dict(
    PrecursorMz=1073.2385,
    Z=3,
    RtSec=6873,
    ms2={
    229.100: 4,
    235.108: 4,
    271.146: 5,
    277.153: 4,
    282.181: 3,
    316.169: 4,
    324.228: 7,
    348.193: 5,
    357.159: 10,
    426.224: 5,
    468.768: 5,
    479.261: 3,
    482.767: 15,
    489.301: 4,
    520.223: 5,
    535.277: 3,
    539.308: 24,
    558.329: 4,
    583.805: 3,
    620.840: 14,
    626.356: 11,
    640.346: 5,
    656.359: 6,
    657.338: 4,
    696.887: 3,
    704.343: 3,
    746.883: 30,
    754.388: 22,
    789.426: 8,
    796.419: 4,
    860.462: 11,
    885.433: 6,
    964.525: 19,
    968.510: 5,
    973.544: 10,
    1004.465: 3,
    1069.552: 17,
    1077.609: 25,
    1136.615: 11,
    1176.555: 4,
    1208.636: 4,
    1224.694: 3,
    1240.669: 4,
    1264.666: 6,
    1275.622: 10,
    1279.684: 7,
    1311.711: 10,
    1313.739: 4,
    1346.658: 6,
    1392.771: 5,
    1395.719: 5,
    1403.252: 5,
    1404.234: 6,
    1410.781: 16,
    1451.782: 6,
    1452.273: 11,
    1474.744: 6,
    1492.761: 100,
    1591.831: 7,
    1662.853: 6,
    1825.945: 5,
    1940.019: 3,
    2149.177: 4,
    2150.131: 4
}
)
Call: LAMPPGGGLFQPILYAVPMQYLAYHTAVAK
Estimated confidence: 0.99
Elemental formula: C153H233N35O37S2
Theoretical neutral mass: 3216.6868 Da
Error: +2.1 ppm
Explained intensity: 57%
Cleavages seen: 16 of 29
Protein match: Glutamine--fructose-6-phosphate aminotransferase [isomerizing] (glmS, A1AZN7)
Organism: Paracoccus denitrificans
Order not fixed by the main ion series: L1-M3, P5-Q11, P12-I13, T26-K30
Peaks accounted for: MP internal = 229.10; YA internal = 235.11; LY internal = 277.15; b3 = 316.17; PIL internal = 324.23; LYA internal = 348.19; PMQ internal = 357.16; PPGGGL internal = 479.26; y5 = 489.30; PMQY internal = 520.22; PILYA internal = 558.33; y6 = 626.36; PMQYLA internal = 704.34; y13 2+ = 746.88; y7 = 789.43; y14 2+ = 796.42; y8 = 860.46; y9 = 973.54; b11 = 1069.55; y10 = 1136.62; y11 = 1264.67; b13 = 1279.68; b14 = 1392.77; y12 = 1395.72; y26 2+ = 1403.25; y27 2+ = 1451.78; y27 2+ isotope = 1452.27; y13-H2O = 1474.74; y13 = 1492.76; y14 = 1591.83; y15 = 1662.85; y16 = 1825.95; y19 = 2149.18

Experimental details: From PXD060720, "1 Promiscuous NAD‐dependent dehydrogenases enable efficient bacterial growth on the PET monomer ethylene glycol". Species: Paracoccus denitrificans SD1. Experimental condition: material: cells. Enzyme: trypsin. Data were collected with HCD fragmentation on Orbitrap Exploris 480.